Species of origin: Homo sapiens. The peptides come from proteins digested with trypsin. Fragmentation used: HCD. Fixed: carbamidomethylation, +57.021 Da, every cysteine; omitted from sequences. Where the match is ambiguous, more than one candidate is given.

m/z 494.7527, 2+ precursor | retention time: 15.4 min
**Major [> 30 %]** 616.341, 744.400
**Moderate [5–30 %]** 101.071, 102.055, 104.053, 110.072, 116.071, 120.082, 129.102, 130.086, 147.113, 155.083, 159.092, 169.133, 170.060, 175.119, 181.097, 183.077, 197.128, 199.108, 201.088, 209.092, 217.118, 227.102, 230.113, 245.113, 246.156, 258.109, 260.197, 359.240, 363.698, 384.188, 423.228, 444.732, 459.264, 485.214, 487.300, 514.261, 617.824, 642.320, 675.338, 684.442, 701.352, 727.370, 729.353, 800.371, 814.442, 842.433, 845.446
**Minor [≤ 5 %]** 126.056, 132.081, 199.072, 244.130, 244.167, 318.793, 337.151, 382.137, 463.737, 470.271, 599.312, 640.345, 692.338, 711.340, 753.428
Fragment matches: y1 +R 175.119 | y2 +A 246.156 | y3 +L 359.240 | y4 +Q 487.300 | y5 +E 616.341 | y6 +Q 744.400 | y7 +T 845.446 | y7++ 423.228 | b2 +[Acetyl]-TT 245.113 | y4-NH3 470.271 | y5-NH3 599.312 | y6-NH3 727.370 | y6-H2O++ 363.698 | b2-H2O 227.102 | a1 116.071 | a2 217.118 | internal TQ 230.113 | internal QE 258.109 | immonium Q 101.071 | immonium E 102.055
Best match: [Acetyl]-TTQEQLAR
Conf.: confident, 99%
PTMs: acetylation on the N-terminus
Formula: C40H69N13O16
Precursor mass error: -7.8 ppm
Intensity explained: 53%
Species: Homo sapiens
Neutral mass: 987.491 Da
Order not fixed by the main ion series: none